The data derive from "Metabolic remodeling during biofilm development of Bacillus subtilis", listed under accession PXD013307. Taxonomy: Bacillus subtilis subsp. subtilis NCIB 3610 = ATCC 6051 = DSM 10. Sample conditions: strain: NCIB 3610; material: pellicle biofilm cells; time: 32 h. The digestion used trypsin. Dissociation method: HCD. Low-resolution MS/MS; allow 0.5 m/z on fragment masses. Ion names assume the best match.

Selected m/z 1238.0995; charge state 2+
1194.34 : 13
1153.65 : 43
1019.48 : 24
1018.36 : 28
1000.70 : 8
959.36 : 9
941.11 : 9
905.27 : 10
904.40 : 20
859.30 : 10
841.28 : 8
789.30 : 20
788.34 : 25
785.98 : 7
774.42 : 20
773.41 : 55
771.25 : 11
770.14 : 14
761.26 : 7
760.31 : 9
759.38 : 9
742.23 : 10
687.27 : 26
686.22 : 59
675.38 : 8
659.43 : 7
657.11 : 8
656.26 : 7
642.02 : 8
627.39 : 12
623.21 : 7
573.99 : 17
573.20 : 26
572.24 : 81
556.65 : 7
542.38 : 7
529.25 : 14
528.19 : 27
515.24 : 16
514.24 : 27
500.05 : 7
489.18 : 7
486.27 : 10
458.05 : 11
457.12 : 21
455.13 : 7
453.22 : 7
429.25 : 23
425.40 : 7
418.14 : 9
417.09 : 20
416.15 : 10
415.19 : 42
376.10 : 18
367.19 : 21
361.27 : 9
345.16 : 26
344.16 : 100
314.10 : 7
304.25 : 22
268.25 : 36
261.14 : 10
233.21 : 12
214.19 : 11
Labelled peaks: 572.24 is y5-NH3; 686.22 is y6; 773.41 is y7; 268.25 is b3; 1018.36 is y9; 514.24 is b5; 573.20 is y5-NH3 13C; 687.27 is y6 13C; 304.25 is y2; 367.19 is b4; 904.40 is y8; 417.09 is y3; 774.42 is y7 13C; 627.39 is b6; 486.27 is a5; 905.27 is y8 13C; 742.23 is b7; 759.38 is y13 2+
Peptide: AVPVFIDSEPDTWNMSPTALER
Confidence: 99%
Mods: none
Molecular formula: C110H167N27O36S
Monoisotopic mass: 2474.1788 Da
Mass error: +2.3 ppm
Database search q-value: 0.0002
Source protein: Putative pyridoxal phosphate-dependent aminotransferase EpsN (epsN, Q795J3)
Taxon: Bacillus subtilis
Observed mass: 2474.184 Da